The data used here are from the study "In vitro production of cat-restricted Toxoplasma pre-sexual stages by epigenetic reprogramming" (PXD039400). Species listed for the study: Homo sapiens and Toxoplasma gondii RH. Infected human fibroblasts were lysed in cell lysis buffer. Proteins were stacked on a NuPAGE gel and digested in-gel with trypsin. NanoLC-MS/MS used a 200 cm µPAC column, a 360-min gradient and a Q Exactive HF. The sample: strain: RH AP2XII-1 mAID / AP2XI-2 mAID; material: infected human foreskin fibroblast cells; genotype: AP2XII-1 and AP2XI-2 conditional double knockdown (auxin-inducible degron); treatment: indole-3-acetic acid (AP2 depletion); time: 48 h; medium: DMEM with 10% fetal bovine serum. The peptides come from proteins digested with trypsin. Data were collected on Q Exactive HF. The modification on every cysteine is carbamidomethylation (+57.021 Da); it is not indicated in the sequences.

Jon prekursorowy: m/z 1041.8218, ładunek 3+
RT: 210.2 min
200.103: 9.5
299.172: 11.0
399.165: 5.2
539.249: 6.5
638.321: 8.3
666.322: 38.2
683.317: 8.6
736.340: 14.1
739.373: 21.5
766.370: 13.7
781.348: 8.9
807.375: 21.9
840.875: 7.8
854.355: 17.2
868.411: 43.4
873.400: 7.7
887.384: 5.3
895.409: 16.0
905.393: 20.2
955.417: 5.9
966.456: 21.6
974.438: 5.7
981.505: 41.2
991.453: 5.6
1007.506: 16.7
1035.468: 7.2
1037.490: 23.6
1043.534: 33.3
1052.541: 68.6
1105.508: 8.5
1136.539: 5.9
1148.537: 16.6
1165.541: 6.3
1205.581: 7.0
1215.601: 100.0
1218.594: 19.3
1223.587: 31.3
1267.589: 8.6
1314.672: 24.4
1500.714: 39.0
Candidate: APGGQTSHAPSNIM[+15.9949]EEGEVYAIETFASTGR
Conf.: high, 99%
Modified residues: oxidation on M14
Calculated mass: 3122.4251 Da
Error: +5.9 ppm
Intensity explained: 54%
Measured neutral mass: 3122.444 Da
Peak assignments: y6 = 638.32; y7 = 739.37; y8 = 868.41; y9 = 981.51; y10 = 1052.54; y11 = 1215.60; y12 = 1314.67; b8 = 736.34; b9 = 807.38; b11 = 991.45; b12 = 1105.51; b13 = 1218.59; b14 2+ = 683.32; b17 2+ = 840.88; b18 2+ = 905.39; b11-NH3 = 974.44